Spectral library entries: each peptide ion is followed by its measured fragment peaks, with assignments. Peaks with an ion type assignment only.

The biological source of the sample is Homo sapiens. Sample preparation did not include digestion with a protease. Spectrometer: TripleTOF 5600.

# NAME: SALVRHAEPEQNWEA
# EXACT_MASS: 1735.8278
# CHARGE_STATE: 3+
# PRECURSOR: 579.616
| Product m/z | Relative (%) | Ion |
| --- | --- | --- |
| 102.06 | 11 | imm(E) |
| 159.09 | 64 | imm(W) |
| 201.09 | 30 | y2-H2O |
| 272.16 | 21 | b3 |
| 432.73 | 20 | b8 2+ |
| 469.20 | 17 | internal PEQN |
| 481.26 | 12 | b9 2+ |
| 527.33 | 19 | b5 |
| 573.95 | 11 | precursor-NH3 3+ |
| 609.81 | 15 | b11 2+ |
| 664.38 | 13 | b6 |
| 666.84 | 100 | b12 2+ |
| 735.41 | 31 | b7 |
| 759.88 | 40 | b13 2+ |
| 864.47 | 84 | b8 |
| 1090.56 | 27 | b10 |
| 1332.65 | 11 | b12 |
| 1500.73 | 11 | b13-H2O |
| 1647.78 | 17 | b14 |
Confidence: 0.99

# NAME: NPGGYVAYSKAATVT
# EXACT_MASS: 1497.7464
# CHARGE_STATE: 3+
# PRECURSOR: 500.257
| Product m/z | Relative (%) | Ion |
| --- | --- | --- |
| 102.06 | 13 | y1-H2O |
| 120.07 | 100 | y1 |
| 195.08 | 23 | b2-NH3 |
| 212.10 | 36 | b2 |
| 251.11 | 13 | b3-H2O |
| 309.11 | 18 | b4-NH3 |
| 375.17 | 16 | internal PGGY |
| 472.18 | 16 | b5-NH3 |
| 489.21 | 37 | b5 |
| 494.26 | 19 | precursor-H2O 3+ |
| 571.24 | 27 | b6-NH3 |
| 588.27 | 44 | b6 |
| 631.81 | 40 | b13-H2O 2+ |
| 640.81 | 22 | b13 2+ |
| 642.29 | 13 | b7-NH3 |
| 659.31 | 48 | b7 |
| 677.38 | 17 | y7 |
| 681.34 | 51 | b14-H2O 2+ |
| 690.35 | 34 | b14 2+ |
| 805.35 | 12 | b8-NH3 |
| 822.38 | 19 | b8 |
| 840.44 | 29 | y8 |
| 1108.55 | 17 | b11 |
| 1361.71 | 45 | b14-H2O |
Confidence: 0.99